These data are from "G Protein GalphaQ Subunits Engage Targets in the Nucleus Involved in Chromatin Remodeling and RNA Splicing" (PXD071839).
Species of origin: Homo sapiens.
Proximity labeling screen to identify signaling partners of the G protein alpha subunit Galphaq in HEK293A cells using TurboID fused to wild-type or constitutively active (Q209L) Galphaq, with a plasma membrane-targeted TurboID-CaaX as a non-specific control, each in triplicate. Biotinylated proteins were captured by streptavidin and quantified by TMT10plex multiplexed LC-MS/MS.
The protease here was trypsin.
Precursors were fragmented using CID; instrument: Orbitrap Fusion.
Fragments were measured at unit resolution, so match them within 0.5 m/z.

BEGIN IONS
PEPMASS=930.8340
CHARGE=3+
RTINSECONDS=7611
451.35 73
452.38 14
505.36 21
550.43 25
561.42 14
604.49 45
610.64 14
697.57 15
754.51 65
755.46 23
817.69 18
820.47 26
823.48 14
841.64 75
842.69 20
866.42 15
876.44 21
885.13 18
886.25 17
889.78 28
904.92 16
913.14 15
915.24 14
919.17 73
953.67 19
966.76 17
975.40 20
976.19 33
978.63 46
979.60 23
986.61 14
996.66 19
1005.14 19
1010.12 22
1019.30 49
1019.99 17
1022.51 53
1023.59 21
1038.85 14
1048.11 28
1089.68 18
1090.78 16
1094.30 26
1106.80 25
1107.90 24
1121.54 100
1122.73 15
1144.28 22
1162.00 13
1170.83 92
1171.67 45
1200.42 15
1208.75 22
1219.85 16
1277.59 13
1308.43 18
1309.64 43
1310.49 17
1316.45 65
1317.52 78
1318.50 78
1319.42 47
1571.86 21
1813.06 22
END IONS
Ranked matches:
* [TMTpro]-SIVSESDVSSFEIQHSGFVK[TMTpro] (99%)
Modified residues: a TMTpro tag on the N-terminus and a TMTpro tag on K20
Formula: C112[13C]14H198N26[15N]4O40
Calculated monoisotopic mass: 2789.4733 Da
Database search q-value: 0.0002
Source protein: E3 ubiquitin-protein ligase TRIP12 (TRIP12, Q14669)
Position in protein: 1146-1165
Protein's organism: Homo sapiens
Measured neutral mass: 2789.480 Da
Peak labels:
ion	m/z
b8 or b18++	1121.54
b19++	1170.83
y5	841.64
y1	451.35
y4	754.51
b7	1022.51
b16++	1019.30
y6	978.63
b3	604.49
y17++	1094.30
b5	820.47
y7	1106.80
y2	550.43
y4 isotope	755.46
y6 isotope	979.60
b16-H2O++	1010.12
b14	1813.06
b9	1208.75
b12	1571.86
b7 isotope	1023.59
b2	505.36
b15++	975.40
y5 isotope	842.69
y13++	885.13
y7-NH3	1089.68
b15-H2O++	966.76
y8	1219.85
y19++	1200.42
y3	697.57
y1 isotope	452.38
b8++	561.42
y5-H2O	823.48
y8++	610.64